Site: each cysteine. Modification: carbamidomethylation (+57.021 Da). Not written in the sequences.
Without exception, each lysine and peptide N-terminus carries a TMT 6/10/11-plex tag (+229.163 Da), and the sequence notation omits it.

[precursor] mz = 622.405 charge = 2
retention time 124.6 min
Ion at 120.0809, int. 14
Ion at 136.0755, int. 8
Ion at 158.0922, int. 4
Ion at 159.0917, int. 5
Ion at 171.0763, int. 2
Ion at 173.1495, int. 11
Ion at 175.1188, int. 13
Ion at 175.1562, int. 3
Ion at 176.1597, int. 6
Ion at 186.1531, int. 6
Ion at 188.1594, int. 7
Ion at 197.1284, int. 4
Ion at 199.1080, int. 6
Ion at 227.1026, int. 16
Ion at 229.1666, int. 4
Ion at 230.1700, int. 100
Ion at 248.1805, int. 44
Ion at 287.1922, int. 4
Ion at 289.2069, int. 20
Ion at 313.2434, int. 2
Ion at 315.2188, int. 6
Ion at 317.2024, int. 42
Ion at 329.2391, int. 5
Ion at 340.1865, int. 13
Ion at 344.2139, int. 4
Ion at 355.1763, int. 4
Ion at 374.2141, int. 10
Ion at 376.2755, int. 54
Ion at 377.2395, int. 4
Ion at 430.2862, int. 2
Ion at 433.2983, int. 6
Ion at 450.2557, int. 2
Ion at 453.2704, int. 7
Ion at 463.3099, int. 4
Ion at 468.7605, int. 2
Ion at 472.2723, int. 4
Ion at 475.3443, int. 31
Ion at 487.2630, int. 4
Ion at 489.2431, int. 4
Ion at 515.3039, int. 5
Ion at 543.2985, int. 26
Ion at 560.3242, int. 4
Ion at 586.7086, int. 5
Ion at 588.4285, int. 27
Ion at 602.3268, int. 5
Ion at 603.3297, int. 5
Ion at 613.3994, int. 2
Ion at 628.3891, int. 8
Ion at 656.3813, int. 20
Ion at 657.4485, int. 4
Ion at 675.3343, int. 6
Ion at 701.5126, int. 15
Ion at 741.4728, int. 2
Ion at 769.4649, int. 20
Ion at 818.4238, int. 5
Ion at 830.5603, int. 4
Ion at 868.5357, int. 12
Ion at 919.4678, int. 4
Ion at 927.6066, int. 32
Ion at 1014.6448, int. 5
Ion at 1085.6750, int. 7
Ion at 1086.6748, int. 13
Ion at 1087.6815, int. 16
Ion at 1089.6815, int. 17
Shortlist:
1) SPEILVK: almost certain
Chemical formula: C52[13C]8H104N10[15N]2O15
Intensity explained: 61%
Bonds covered: 6 of 6
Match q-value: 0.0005
Protein: Serine/threonine-protein phosphatase 1 regulatory subunit 10 (PPP1R10, Q96QC0)
Protein positions: 59-65
Observed mass: 1242.795 Da
Identified fragments: internal PE-CO 199.11, internal PE 227.10, intact tag 230.17, a1 289.21, b1 317.20, internal PEI 340.19, y1 376.28, internal PEIL 453.27, y2 475.34, a3 515.30, b3 543.30, y3 588.43, p-H2O++ 613.40, a4 628.39, b4 656.38, y4 701.51, a5 741.47, b5 769.46, y5 830.56, b6 868.54, y6 927.61

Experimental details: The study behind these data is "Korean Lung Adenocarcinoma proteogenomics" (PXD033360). This sample is of Homo sapiens origin. Sample conditions: material: lung tissue; clinical group: never-smoker lung adenocarcinoma without EGFR or ALK alteration; extract: tryptic peptides, high-pH reversed-phase fraction, global proteome; fraction: 6. Proteolysis was carried out with trypsin. Acquisition details: instrument Q Exactive, fragmentation HCD.